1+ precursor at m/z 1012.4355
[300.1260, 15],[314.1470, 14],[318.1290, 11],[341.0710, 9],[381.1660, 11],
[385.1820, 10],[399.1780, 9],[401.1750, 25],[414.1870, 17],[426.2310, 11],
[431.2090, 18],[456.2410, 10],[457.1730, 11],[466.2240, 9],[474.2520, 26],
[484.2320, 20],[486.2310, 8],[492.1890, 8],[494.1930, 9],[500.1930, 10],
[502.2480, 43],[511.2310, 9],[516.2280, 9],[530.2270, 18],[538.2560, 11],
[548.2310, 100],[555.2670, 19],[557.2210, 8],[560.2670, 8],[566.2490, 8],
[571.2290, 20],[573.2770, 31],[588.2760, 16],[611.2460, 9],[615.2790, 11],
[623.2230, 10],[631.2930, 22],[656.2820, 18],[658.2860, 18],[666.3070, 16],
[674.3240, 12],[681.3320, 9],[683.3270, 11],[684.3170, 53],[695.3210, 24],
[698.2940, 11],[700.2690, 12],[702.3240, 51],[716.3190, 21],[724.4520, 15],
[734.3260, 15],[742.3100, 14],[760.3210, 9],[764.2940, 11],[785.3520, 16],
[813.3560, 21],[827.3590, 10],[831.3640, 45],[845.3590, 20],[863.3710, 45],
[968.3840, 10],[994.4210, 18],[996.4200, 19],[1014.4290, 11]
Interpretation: STELAAEEY
Chance of being right: 99%
Molecular formula: C43H65N9O19
Theoretical neutral mass: 1011.4397 Da
Precursor mass error: -11.3 ppm
Share of listed intensity explained: 34%
Bond coverage: 6 of 8
Protein's organism: Homo sapiens
Precursor neutral mass: 1011.428 Da
Annotated peaks: b7-H2O 684.3170, b7 702.3240, b8 831.3640, b5 502.2480, b6 573.2770, a5 474.2520, y6 695.3210, b8-H2O 813.3560, b5-H2O 484.2320, b6-H2O 555.2670, precursor-H2O 994.4210, b4 431.2090, a7 674.3240, b3 318.1290

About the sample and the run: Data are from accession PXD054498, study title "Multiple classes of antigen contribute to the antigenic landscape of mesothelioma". Species sampled: Homo sapiens. Protease: none. For these measurements the instrument was Bruker Daltonics timsTOF series.